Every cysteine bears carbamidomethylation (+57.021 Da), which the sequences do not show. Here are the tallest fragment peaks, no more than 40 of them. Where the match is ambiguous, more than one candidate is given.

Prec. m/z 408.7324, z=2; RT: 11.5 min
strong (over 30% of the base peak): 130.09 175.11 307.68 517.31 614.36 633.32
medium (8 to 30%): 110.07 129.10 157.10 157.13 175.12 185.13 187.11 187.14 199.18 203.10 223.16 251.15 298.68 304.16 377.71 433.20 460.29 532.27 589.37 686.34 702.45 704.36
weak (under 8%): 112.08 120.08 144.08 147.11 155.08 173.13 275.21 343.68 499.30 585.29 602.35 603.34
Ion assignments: 614.36 is y6, 307.68 is y6++, 517.31 is y5, 175.11 is a2, 175.12 is y1, 298.68 is y6-H2O++, 157.13 is internal LA-CO, 203.10 is b2, 460.29 is y4, 185.13 is internal LA, 155.08 is internal PG, 499.30 is y5-H2O
Candidate sequences:
1. TTPGTLAR [98%]
Chemical formula: C34H61N11O12; Calculated mass: 815.4501 Da; Explained intensity: 50%; Backbone bonds with an ion: 4 of 7; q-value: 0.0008; Protein's organism: Homo sapiens; Order not shown by the fragments: T5-A7

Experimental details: Organism of origin: Homo sapiens. The sample: material: right atrium biopsy; clinical group: mitral valve regurgitation; fraction: 6. Protease used: trypsin. The spectra come from Q Exactive, and fragmentation was by HCD.